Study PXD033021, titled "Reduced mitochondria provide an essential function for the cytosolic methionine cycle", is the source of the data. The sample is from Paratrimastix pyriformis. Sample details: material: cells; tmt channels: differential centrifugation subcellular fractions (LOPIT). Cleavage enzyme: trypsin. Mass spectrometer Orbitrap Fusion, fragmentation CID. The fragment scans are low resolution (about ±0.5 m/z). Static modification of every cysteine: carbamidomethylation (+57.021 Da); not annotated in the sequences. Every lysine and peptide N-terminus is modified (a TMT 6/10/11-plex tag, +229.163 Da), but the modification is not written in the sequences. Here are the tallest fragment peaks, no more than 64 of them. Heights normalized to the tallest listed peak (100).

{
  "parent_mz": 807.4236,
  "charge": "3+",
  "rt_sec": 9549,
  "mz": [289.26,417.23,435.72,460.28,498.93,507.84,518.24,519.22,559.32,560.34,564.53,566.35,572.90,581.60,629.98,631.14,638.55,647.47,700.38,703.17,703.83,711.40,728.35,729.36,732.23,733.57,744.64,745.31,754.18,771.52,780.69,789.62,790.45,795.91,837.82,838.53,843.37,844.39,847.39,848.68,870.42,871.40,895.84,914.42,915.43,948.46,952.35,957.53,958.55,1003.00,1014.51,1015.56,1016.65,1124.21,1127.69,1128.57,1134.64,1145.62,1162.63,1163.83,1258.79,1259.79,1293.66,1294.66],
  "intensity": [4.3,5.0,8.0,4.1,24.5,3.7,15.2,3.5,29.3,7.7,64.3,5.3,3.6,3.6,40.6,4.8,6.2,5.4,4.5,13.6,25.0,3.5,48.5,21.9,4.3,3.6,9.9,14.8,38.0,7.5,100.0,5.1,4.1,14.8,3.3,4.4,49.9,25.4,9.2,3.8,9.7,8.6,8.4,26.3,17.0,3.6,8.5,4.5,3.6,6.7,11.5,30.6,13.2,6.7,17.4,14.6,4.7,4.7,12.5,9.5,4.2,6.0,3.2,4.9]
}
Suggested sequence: MVVPDVSGIMFTADPLTQNR - 0.99
Modifications: only the fixed ones
Mass error: +2.0 ppm
Cleavages seen: 16 of 19
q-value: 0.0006
Organism: Paratrimastix pyriformis
Measured neutral mass: 2419.249 Da
Residues the ladder does not order: M1-V2, P4-D5, N19-R20
Peak identities: 289.26 [y(2) +NR], 417.23 [y(3) +Q], 518.24 [y(4) +T], 728.35 [y(6) +PL], 843.37 [y(7) +D], 914.42 [y(8) +A], 1015.56 [y(9) +T], 1162.63 [y(10) +F], 1293.66 [y(11) +M], 647.47 [y(11)²⁺], 460.28 [b(2) +MV], 559.32 [b(3) +V], 771.52 [b(5) +PD], 870.42 [b(6) +V], 435.72 [b(6)²⁺], 957.53 [b(7) +S], 1014.51 [b(8) +G], 1127.69 [b(9) +I], 564.53 [b(9)²⁺], 1258.79 [b(10) +M], 629.98 [b(10)²⁺], 754.18 [b(12)²⁺ +FT], 789.62 [b(13)²⁺ +A], 847.39 [b(14)²⁺ +D], 895.84 [b(15)²⁺ +P], 952.35 [b(16)²⁺ +L], 711.40 [y(6)-NH3], 572.90 [y(10)-H2O²⁺], 780.69 [b(13)-H2O²⁺], 703.83 [y(12)²⁺ or b(11)²⁺], 519.22 [y(4)+i], 560.34 [b(3)+i], 729.36 [y(6)+i], 844.39 [y(7)+i], 915.43 [y(8)+i], 1016.65 [y(9)+i], 1128.57 [b(9)+i], 1163.83 [y(10)+i]